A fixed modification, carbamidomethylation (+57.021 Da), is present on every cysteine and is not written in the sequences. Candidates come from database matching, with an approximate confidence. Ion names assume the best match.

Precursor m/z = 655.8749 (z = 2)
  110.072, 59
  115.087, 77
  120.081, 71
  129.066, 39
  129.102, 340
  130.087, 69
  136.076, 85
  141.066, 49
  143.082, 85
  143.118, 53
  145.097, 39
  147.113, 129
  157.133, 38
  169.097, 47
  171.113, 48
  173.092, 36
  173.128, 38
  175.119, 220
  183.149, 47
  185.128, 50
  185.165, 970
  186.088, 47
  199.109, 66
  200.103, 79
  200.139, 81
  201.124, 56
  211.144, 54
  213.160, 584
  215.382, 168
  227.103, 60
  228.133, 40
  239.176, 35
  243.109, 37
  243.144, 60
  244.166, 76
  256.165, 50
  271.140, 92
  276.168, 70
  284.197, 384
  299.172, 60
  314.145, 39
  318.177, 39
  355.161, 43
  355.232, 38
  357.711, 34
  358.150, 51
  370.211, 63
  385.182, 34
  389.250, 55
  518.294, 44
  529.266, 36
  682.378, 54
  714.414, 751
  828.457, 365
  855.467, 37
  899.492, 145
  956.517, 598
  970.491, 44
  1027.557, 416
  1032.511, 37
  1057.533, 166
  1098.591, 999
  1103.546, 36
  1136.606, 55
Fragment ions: {"y1": 175.119, "y2": 276.168, "y3": 389.250, "y4": 518.294, "y6": 714.414, "y6^2+": 357.711, "y7": 828.457, "y8": 899.492, "y9": 956.517, "y10": 1027.557, "y11": 1098.591, "b2": 213.160, "b3": 284.197, "b4": 355.232, "a2": 185.165, "internal AA-CO": 115.087, "internal AG": 129.066, "internal AA": 143.082, "internal IA-CO": 157.133, "internal IA": 185.128, "internal AN": 186.088, "internal AAG": 200.103, "internal GAN": 243.109, "internal IAA": 256.165, "internal AAGA": 271.140, "internal AGAN": 314.145}
Suggested sequence: VIAAGANPVQ[Deamidated]ITR
Probability correct: 99%
Formula: C57H99N17O18
Bonds covered: 10 of 12
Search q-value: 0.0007
Species: Brachypodium distachyon
Observed mass: 1309.735 Da
Stretches of unproven order: V1-I2, P8-V9

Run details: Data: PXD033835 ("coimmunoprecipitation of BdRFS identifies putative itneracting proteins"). Material from Brachypodium distachyon was analysed. Co-IP eluates run briefly on 12.5% SDS-PAGE, excised as single band, reduced, alkylated, in-gel trypsin digested; nanoLC on C18 PepMap 25 cm, 30 min gradient; Q Exactive HF-X top-15 DDA with HCD. Conditions of this sample: material: leaf; health: healthy; extract: co-immunoprecipitation eluate, in-gel trypsin digest. The digesting enzyme was trypsin. Fragment peaks have been charge-reduced to 1+ wherever their charge could be determined.